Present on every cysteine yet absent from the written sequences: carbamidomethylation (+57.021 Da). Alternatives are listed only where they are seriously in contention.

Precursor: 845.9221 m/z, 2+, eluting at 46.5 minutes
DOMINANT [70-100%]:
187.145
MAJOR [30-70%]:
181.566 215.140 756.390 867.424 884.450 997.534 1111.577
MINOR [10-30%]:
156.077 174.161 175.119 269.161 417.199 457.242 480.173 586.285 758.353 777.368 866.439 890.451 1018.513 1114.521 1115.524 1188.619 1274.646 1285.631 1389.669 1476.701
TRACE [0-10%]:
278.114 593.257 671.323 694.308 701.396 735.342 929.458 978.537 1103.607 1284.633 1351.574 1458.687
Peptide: TLSDYNIQK(ac)ESTLH
How sure: secure, 99%
Modified residues: acetylation on K9; Intensity explained: 67%; Backbone bonds with an ion: 11 of 13; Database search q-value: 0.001; Measured neutral mass: 1689.830 Da
Fragment annotation: 156.077 y1, 187.145 a2, 215.140 b2, 269.161 y2, 278.114 internal-YN, 417.199 b4, 457.242 y4, 480.173 internal-SDYN, 586.285 y5, 694.308 b6, 756.390 y6, 866.439 y7-H2O, 867.424 y7-NH3, 884.450 y7, 997.534 y8, 1111.577 y9, 1274.646 y10, 1389.669 y11, 1458.687 y12-H2O, 1476.701 y12

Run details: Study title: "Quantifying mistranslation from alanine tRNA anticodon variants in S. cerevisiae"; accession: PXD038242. Sample species: Saccharomyces cerevisiae. Sample details: material: cells; medium: medium lacking leucine and uracil. Proteins were cut into peptides with trypsin. Precursors were fragmented using HCD; instrument: Orbitrap Eclipse.